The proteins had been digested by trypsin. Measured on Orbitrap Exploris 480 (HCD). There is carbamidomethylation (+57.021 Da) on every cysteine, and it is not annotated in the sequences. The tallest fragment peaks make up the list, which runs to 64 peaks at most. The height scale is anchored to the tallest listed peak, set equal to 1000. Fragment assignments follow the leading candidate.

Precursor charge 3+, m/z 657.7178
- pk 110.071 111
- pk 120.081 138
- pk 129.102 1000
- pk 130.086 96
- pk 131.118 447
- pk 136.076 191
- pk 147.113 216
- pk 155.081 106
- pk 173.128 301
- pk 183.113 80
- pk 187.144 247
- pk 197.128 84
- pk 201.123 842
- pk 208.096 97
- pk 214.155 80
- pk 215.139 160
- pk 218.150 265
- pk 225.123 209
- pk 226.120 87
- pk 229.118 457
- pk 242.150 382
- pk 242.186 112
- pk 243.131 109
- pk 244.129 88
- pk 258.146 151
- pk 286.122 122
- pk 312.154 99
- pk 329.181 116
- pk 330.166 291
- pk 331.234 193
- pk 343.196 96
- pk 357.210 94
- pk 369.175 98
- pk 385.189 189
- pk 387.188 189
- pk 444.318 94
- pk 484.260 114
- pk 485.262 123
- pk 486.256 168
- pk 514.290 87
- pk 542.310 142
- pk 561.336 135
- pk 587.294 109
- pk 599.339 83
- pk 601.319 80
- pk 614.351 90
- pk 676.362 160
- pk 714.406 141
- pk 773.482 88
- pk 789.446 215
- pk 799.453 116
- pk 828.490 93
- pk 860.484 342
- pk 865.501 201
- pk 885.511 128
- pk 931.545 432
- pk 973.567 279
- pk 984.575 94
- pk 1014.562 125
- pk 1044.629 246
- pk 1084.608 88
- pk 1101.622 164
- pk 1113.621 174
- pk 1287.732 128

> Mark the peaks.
{"y1 +K": 147.113, "y2 +A": 218.150, "y3 +L": 331.234, "y4 +L": 444.318, "y7 +SEL": 773.482, "y9 +GT": 931.545, "y10 +L": 1044.629, "y16^2+": 865.501, "b2 +IQ": 242.150, "b3 +S": 329.181, "y1-18": 129.102, "y1-17": 130.086, "y2-17": 201.123, "b2-17": 225.123, "b3-17": 312.154, "a2": 214.155, "internal-SLE": 330.166, "internal-ELDK": 486.256}

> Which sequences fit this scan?
IQSLELDKLGTSELLLAK, probability 0.99
Probably co-isolated: TLQLALDLVSSR, 2+, precursor 658.38. Ions: b2 215.139, b3 343.196, y5 561.336, y6 676.362, y7 789.446, y8 860.484, y9 973.567, y10 1101.622